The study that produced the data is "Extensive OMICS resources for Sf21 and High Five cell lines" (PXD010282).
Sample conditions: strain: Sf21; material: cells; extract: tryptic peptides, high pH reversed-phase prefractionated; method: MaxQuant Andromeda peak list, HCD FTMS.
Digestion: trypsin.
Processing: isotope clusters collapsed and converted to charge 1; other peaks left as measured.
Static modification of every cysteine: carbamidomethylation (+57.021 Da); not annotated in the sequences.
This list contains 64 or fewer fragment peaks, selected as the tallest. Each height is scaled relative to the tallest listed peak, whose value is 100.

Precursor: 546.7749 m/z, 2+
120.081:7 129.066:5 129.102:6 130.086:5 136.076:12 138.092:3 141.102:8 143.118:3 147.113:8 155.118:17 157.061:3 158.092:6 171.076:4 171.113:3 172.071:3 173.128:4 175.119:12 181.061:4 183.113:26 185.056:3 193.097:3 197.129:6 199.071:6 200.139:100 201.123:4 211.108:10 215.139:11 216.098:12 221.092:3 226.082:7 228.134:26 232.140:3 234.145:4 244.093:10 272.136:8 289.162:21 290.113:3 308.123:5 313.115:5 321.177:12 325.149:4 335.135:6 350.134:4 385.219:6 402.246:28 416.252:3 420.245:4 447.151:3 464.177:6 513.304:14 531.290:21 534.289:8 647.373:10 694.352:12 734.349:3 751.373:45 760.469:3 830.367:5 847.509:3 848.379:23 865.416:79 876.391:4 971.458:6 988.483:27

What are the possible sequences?
NLNGYEIGGR, high, 99%

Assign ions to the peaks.
- Imm-Y, 136.076
- int(IG-CO), 143.118
- y1-NH3, 158.092
- int(IG), 171.113
- int(NG), 172.071
- y1, 175.119
- int(GY-CO), 193.097
- a2, 200.139
- b2-NH3, 211.108
- int(GY), 221.092
- b2, 228.134
- y2, 232.140
- y3-NH3, 272.136
- y3, 289.162
- b3-NH3, 325.149
- int(NGY), 335.135
- int(GYE), 350.134
- y4-NH3, 385.219
- y4, 402.246
- int(NGYE), 464.177
- y5, 531.290
- y6, 694.352
- y7-NH3, 734.349
- y7, 751.373
- y8, 865.416

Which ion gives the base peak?
m/z 200.139 represents a2, namely the first 2 residues (NL), charge 1+, minus CO.

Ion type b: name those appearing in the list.
b2.

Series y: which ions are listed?
y1, y2, y3, y4, y5, y6, y7 and y8.